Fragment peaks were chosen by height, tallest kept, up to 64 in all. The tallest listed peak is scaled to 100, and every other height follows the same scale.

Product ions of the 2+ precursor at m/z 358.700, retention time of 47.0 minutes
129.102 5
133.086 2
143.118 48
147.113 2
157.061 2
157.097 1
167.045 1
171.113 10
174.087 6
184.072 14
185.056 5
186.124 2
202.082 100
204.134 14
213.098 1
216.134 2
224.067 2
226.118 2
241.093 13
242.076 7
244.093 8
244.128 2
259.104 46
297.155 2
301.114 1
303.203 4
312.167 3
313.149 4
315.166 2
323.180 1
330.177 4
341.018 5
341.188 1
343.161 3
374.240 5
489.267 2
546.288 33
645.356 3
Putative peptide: IGGDVQK, fairly confident
Intensity explained: 30% | Bond coverage: 4 of 6 | Protein's organism: Dicentrarchus labrax | Residues the ladder does not order: I1-G2, V5-Q6
Peaks accounted for: 129.102: y1-H2O+; 143.118: a2+; 147.113: y1+; 171.113: b2+; 315.166: a4+; 343.161: b4+; 374.240: y3+; 489.267: y4+; 546.288: y5+

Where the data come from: The sample comes from Dicentrarchus labrax. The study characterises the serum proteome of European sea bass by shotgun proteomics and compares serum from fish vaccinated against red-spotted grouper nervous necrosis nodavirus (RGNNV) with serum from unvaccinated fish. Sample details: material: blood serum. Enzymatic digestion was performed using trypsin. Instrument for these spectra: Orbitrap Exploris 480.